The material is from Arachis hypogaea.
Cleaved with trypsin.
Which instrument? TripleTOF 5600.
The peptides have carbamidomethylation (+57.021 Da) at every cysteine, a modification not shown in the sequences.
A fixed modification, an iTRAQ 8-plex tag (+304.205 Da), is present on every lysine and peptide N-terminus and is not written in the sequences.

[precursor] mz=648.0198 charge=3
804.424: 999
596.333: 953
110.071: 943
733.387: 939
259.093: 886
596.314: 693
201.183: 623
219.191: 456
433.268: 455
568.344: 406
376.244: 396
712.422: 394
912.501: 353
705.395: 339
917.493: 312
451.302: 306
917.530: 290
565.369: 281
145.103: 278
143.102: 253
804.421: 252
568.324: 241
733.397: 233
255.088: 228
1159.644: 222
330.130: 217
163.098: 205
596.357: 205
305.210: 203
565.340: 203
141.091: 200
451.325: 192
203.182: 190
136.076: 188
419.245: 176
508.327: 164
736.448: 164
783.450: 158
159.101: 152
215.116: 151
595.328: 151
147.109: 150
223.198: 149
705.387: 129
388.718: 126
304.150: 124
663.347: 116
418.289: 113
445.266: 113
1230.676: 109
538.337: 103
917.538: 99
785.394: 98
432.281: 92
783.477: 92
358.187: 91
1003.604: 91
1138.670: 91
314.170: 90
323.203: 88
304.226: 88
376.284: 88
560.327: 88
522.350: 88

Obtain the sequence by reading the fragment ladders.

Given a precursor m/z of 648.0198 and a charge of 3+, the neutral mass equals 1941.038 Da.

y ions, from the C-terminus, starting at water plus a proton (19.018):
y1 451.325: +432.307 = K(+304.21)
y2 508.327: +57.002 = G
y4 712.422: +204.095 = a mass that would fit F + G
y5 783.477: +71.055 = A
y6 912.501: +129.024 = E
y8 1138.670: +226.169 = tentatively L/I + L/I
End of the y ladder to MH+: 803.37 = a stretch that the mass alone does not identify

b series from the N-terminal end, starting value H+ (1.007):
b1 376.244: +375.237 = A with the terminal +304.21
b2 433.268: +57.024 = G
b3 596.333: +163.065 = Y
b4 733.397: +137.064 = H
b5 804.424: +71.027 = A
b? 1159.644: +355.220 = a stretch that the mass alone does not identify
b? 1230.676: +71.032 = A

These steps get as far as AGYHA(226.169 Da)EA(204.095 Da)GK, leaving the gaps open.

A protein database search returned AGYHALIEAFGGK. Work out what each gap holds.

226.169 = LI (calculated 226.168)
204.095 = FG (calculated 204.090)
The peptide's calculated mass is 1941.093 Da.

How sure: almost certain
Peaks accounted for: 110.071 = immonium H | 136.076 = immonium Y | 305.210 = tag ion | 314.170 = int. IEA | 358.187 = b4-H2O^2 | 376.244 = b1 | 433.268 = b2 | 451.325 = y1 | 508.327 = y2 | 565.369 = y3 | 568.344 = a3 | 596.333 = b3 | 596.357 = y9-H2O^2 | 705.395 = a4 | 712.422 = y4 | 733.397 = b4 | 783.477 = y5 | 804.424 = b5 | 912.501 = y6 | 917.530 = b6 | 1138.670 = y8 | 1159.644 = b8 | 1230.676 = b9